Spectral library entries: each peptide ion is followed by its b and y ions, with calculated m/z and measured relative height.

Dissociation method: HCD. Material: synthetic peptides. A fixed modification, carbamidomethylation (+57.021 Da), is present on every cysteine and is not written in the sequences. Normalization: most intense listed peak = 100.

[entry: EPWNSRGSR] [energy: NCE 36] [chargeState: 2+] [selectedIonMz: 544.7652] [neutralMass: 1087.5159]
175.119 (11) (y1+)
227.103 (1) (b2+)
262.151 (1) (y2+)
281.656 (1) (y5++)
319.172 (8) (y3+)
338.678 (2) (y6++)
414.193 (1) (b7++)
431.718 (4) (y7++)
480.244 (100) (y8++)
562.306 (1) (y5+)
676.349 (3) (y6+)
770.358 (1) (b6+)
827.379 (1) (b7+)
862.428 (2) (y7+)
914.411 (4) (b8+)

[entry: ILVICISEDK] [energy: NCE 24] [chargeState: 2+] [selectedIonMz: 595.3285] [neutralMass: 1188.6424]
147.113 (1) (y1+)
227.175 (69) (b2+)
262.140 (3) (y2+)
326.244 (25) (b3+)
376.168 (1) (y6++)
391.182 (3) (y3+)
432.710 (4) (y7++)
439.328 (4) (b4+)
478.214 (8) (y4+)
482.244 (12) (y8++)
538.786 (4) (y9++)
591.298 (7) (y5+)
599.359 (2) (b5+)
712.443 (2) (b6+)
751.329 (37) (y6+)
799.475 (1) (b7+)
864.413 (58) (y7+)
928.517 (1) (b8+)
963.482 (100) (y8+)
1043.544 (1) (b9+)
1076.566 (14) (y9+)

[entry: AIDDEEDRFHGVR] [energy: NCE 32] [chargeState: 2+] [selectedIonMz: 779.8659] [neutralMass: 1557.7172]
175.119 (71) (y1+)
185.128 (17) (b2+)
274.187 (6) (y2+)
300.155 (6) (b3+)
331.209 (22) (y3+)
386.222 (100) (y6++)
415.182 (4) (b4+)
443.736 (26) (y7++)
468.268 (18) (y4+)
508.257 (17) (y8++)
544.225 (2) (b5+)
572.778 (83) (y9++)
614.765 (4) (b10++)
615.336 (19) (y5+)
630.292 (94) (y10++)
643.276 (13) (b11++)
687.805 (8) (y11++)
692.810 (6) (b12++)
744.347 (3) (y12++)
788.294 (6) (b7+)
944.396 (10) (b8+)
1091.464 (5) (b9+)
1228.523 (7) (b10+)
1285.544 (4) (b11+)
1384.613 (12) (b12+)

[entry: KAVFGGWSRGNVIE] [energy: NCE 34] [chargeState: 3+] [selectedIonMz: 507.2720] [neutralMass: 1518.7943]
148.060 (100) (y1+)
200.139 (7) (b2+)
252.152 (1) (b5++)
261.145 (14) (y2+)
280.663 (1) (b6++)
299.208 (11) (b3+)
373.703 (1) (b7++)
446.276 (6) (b4+)
495.269 (2) (b9++)
503.298 (2) (b5+)
523.780 (2) (b10++)
531.277 (1) (y5+)
560.319 (3) (b6+)
580.802 (96) (b11++)
630.336 (73) (b12++)
686.878 (6) (b13++)
687.378 (5) (y6+)
746.398 (1) (b7+)
774.410 (1) (y7+)
833.430 (1) (b8+)
989.532 (1) (b9+)
1046.553 (1) (b10+)
1074.533 (2) (y10+)
1160.596 (2) (b11+)
1259.664 (1) (b12+)

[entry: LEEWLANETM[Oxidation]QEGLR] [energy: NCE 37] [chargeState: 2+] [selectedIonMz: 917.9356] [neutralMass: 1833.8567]
175.119 (23) (y1+)
243.134 (100) (b2+)
288.203 (3) (y2+)
345.224 (39) (y3+)
372.177 (58) (b3+)
474.267 (11) (y4+)
558.256 (15) (b4+)
602.326 (12) (y5+)
671.340 (6) (b5+)
732.351 (1) (y12++)
742.377 (4) (b6+)
749.361 (5) (y6+)
850.409 (13) (y7+)
979.451 (8) (y8+)
985.463 (2) (b8+)
1093.494 (14) (y9+)
1164.531 (22) (y10+)
1277.615 (9) (y11+)
1463.695 (1) (y12+)
1592.737 (1) (y13+)

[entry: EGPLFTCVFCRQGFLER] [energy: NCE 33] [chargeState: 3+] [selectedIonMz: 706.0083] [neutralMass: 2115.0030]
175.119 (18) (y1+)
187.071 (3) (b2+)
284.124 (4) (b3+)
453.251 (4) (y7++)
533.267 (5) (y8++)
564.314 (1) (y4+)
606.801 (10) (y9++)
621.336 (3) (y5+)
656.335 (10) (y10++)
736.350 (30) (y11++)
749.394 (3) (y6+)
786.874 (100) (y12++)
860.408 (100) (y13++)
916.950 (22) (y14++)
965.477 (10) (y15++)
993.987 (3) (y16++)

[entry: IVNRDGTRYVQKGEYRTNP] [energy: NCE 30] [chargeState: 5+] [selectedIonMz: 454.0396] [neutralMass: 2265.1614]
116.071 (100) (y1+)
213.160 (11) (b2+)
482.746 (14) (y8++)
487.262 (14) (y4+)
504.264 (4) (y12+++)
546.775 (7) (y9++)
556.953 (41) (y14+++)
587.820 (10) (b10++)
595.296 (82) (y15+++)
596.309 (22) (y10++)
598.331 (9) (b5+)
647.329 (73) (y16+++)
650.326 (51) (y5+)
651.849 (23) (b11++)
715.897 (11) (b12++)
779.368 (21) (y6+)
836.390 (71) (y7+)
964.485 (7) (y8+)

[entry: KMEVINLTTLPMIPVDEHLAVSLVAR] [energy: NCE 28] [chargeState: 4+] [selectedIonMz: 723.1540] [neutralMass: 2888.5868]
175.119 (3) (y1+)
414.736 (4) (b7++)
465.260 (2) (b8++)
488.254 (2) (b4+)
545.341 (4) (y5+)
547.819 (4) (y10++)
582.991 (37) (y16+++)
601.338 (5) (b5+)
605.333 (2) (y11++)
620.685 (3) (y17+++)
644.409 (3) (y6+)
703.394 (73) (y13++)
715.381 (6) (b6+)
759.936 (18) (y14++)
811.436 (3) (b22+++)
825.456 (4) (y15++)
828.465 (7) (b7+)
873.982 (100) (y16++)
929.512 (4) (b8+)
930.524 (6) (y17++)
981.048 (3) (y18++)
1030.560 (14) (b9+)
1031.539 (7) (b18++)
1031.572 (7) (y19++)
1143.644 (11) (b10+)
1405.780 (10) (y13+)

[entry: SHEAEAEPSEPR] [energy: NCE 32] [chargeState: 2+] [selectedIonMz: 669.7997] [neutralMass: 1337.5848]
175.119 (2) (y1+)
225.098 (100) (b2+)
272.172 (39) (y2+)
354.141 (51) (b3+)
401.214 (1) (y3+)
425.178 (17) (b4+)
426.180 (2) (b8++)
488.246 (1) (y4+)
554.221 (16) (b5+)
585.299 (48) (y5+)
625.258 (11) (b6+)
626.284 (17) (y11++)
714.342 (13) (y6+)
754.300 (16) (b7+)
785.379 (31) (y7+)
851.353 (1) (b8+)
914.421 (25) (y8+)
938.385 (1) (b9+)
985.458 (53) (y9+)
1067.428 (3) (b10+)
1114.501 (62) (y10+)

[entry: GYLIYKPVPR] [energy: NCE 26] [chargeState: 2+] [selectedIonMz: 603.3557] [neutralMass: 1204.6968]
175.119 (20) (y1+)
221.092 (32) (b2+)
272.172 (18) (y2+)
334.176 (91) (b3+)
436.771 (31) (y7++)
447.260 (15) (b4+)
468.293 (61) (y4+)
493.313 (49) (y8++)
596.388 (29) (y5+)
759.451 (100) (y6+)
872.535 (43) (y7+)

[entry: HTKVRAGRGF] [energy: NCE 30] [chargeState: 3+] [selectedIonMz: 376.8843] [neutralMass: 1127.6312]
166.086 (1) (y1+)
223.108 (3) (y2+)
239.114 (6) (b2+)
332.188 (2) (y6++)
381.722 (4) (y7++)
436.230 (2) (y4+)
445.770 (24) (y8++)
482.283 (2) (b9++)
496.293 (100) (y9++)
507.267 (7) (y5+)